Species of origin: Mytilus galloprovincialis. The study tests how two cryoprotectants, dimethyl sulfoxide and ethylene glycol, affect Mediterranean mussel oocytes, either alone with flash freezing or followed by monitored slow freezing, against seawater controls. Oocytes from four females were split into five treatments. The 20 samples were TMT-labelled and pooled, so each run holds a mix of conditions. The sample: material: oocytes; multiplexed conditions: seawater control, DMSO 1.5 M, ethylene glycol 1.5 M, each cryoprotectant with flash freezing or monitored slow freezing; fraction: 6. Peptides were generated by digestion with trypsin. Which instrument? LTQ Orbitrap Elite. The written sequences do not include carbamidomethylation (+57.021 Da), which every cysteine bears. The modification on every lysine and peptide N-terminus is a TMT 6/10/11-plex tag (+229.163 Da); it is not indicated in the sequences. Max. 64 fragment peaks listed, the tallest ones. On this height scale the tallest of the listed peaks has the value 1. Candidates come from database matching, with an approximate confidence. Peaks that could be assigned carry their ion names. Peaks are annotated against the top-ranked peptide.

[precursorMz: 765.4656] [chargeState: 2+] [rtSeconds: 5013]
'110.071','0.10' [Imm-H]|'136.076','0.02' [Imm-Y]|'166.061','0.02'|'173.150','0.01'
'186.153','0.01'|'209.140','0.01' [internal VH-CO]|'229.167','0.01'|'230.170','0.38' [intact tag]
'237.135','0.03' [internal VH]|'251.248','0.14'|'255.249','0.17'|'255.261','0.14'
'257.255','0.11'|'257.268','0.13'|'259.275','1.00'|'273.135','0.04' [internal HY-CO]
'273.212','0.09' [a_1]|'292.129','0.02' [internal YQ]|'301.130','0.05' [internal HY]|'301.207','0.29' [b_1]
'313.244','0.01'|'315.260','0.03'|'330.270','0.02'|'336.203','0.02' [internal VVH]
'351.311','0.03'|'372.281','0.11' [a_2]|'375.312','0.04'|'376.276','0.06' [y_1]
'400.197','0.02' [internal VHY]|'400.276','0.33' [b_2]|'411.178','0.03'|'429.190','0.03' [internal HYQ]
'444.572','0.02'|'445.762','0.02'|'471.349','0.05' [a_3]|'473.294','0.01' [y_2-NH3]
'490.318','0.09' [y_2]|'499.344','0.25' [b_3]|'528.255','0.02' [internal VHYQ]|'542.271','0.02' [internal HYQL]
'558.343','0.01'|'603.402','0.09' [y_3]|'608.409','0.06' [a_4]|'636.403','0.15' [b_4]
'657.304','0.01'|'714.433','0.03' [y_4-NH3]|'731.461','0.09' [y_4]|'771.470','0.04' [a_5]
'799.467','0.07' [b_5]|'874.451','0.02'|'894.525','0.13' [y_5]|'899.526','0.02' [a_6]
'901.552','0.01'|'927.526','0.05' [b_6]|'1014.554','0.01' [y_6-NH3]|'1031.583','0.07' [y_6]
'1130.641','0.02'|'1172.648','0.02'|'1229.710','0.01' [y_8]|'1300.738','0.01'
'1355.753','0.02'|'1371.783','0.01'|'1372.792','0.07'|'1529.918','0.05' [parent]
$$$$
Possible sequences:
#1 AVVHYQLNK, 99%
Mods: only the fixed ones
Molecular formula: C65[13C]8H118N16[15N]2O17
Monoisotopic mass: 1528.9131 Da
Precursor mass error: +2.3 ppm
Intensity explained: 58%
Bond coverage: 8 of 8
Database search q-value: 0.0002
Measured neutral mass: 1528.917 Da